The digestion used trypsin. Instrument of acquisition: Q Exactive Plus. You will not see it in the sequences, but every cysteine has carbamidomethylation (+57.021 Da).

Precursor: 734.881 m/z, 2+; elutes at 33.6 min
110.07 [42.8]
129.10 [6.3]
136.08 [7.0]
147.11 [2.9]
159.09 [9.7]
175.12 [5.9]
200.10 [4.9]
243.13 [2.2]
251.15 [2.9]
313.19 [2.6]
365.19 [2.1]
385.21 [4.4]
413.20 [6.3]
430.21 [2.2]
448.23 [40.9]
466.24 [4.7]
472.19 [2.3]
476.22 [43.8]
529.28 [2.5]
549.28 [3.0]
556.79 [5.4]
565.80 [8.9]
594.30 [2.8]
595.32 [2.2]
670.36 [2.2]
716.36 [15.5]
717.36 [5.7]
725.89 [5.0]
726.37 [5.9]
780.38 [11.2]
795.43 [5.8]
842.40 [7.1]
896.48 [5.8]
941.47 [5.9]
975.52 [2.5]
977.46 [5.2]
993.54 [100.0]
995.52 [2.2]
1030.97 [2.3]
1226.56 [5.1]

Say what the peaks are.
imm. H 110.07; imm. Y 136.08; y1 175.12; int IH 251.15; int NIH 365.19; a4 448.23; b4 476.22; y10-18(2+) 556.79; y10(2+) 565.80; y5 595.32; y12-18(2+) 670.36; precursor-17(2+) 726.37; y7 795.43; y8 896.48; y9-18 975.52; y9 993.54

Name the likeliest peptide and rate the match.
(-17.03)-QNIHPTSIISGYR
Assignment confidence: 0.99

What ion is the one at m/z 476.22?
The annotation at m/z 476.22 is b4, which stands for the first 4 residues (QNIH), charge 1+.

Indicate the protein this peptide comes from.
T-complex protein 1 subunit alpha (NEZAVI_LOCUS8617, A0A9P0HC39), residues 113 to 125.